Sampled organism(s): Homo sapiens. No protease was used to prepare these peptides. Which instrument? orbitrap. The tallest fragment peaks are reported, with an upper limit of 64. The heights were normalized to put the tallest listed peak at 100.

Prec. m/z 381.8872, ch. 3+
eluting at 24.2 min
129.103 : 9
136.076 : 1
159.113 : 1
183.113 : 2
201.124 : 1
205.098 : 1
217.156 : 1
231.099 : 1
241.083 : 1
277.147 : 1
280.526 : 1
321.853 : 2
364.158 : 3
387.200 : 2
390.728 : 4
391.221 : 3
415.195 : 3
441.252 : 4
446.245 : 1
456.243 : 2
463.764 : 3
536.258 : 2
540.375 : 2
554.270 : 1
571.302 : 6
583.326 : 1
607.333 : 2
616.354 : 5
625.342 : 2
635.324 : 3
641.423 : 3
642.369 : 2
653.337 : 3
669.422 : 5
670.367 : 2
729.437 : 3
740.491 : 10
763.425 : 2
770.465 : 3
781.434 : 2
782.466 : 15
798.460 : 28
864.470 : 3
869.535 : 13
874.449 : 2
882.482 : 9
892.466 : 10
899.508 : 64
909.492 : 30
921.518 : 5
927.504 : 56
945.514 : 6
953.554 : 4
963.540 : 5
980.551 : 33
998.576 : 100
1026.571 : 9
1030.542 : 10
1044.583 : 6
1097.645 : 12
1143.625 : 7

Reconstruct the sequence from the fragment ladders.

The precursor at m/z 381.8872, charge 3+, has a neutral mass of 1142.640 Da.

b-ion series, N-terminus onward, starting at 1.007 (a proton):
b 415.195: +414.188 = an unread stretch
b 571.302: +156.107 = R
b 670.367: +99.065 = V
b 798.460: +128.093 = K
b 927.504: +129.044 = E
b 1026.571: +99.067 = V
Between the last b ion and the whole peptide (MH+ - H2O): 99.07 = V

Result: [414.188 Da]RVKEVV, incomplete where a mass is shown.

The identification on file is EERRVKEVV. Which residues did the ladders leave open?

The gap of 414.188 is EER, calculated 414.186.
The whole peptide comes to 1142.641 Da, against 1142.640 measured.

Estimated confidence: 99%
Ions assigned: 217.16 y2, 415.20 b3, 571.30 b4, 670.37 b5, 798.46 b6, 927.50 b7, 1026.57 b8, 241.08 b2-H2O, 554.27 b4-NH3, 277.15 b4-H2O++, 653.34 b5-NH3, 781.43 b6-NH3, 390.73 b6-H2O++, 391.22 b6-NH3++, 909.49 b7-H2O, 231.10 a2, 387.20 a3, 642.37 a5, 770.47 a6, 899.51 a7, 998.58 a8, 540.38 int(RRVK)